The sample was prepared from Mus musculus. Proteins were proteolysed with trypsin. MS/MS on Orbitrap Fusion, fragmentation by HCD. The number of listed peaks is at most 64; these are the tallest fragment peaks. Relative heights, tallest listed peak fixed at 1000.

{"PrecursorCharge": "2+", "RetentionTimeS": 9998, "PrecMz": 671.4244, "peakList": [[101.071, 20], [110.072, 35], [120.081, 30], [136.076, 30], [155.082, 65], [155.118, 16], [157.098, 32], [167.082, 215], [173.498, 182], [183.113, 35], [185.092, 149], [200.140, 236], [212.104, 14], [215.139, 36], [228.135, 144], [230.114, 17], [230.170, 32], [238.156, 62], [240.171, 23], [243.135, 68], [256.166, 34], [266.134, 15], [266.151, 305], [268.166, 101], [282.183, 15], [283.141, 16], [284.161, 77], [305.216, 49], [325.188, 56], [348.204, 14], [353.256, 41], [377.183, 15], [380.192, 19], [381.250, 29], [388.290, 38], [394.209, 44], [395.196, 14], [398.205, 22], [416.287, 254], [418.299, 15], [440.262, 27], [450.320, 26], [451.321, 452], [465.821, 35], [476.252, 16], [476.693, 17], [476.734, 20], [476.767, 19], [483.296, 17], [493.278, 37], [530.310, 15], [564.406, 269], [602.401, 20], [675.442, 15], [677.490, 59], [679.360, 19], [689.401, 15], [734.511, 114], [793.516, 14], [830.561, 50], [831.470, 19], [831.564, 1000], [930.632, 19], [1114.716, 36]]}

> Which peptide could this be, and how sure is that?
NLPSVPGLLK[TMTpro] 0.99

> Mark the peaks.
831.564 (y5) | 451.321 (y1) | 266.151 (internal PSV-H2O) | 564.406 (y2) | 416.287 (y5++) | 200.140 (a2) | 167.082 (internal PS-H2O) | 185.092 (internal PS) | 228.135 (b2) | 734.511 (y4) | 268.166 (internal PGL) | 284.161 (internal PSV) | 155.082 (internal PG) | 677.490 (y3) | 325.188 (b3) | 305.216 (cleaved tag) | 394.209 (b4-H2O) | 493.278 (b5-H2O) | 1114.716 (y8) | 465.821 (y6++) | 157.098 (internal PS-CO) | 381.250 (internal PGLL) | 930.632 (y6) | 395.196 (b4-NH3)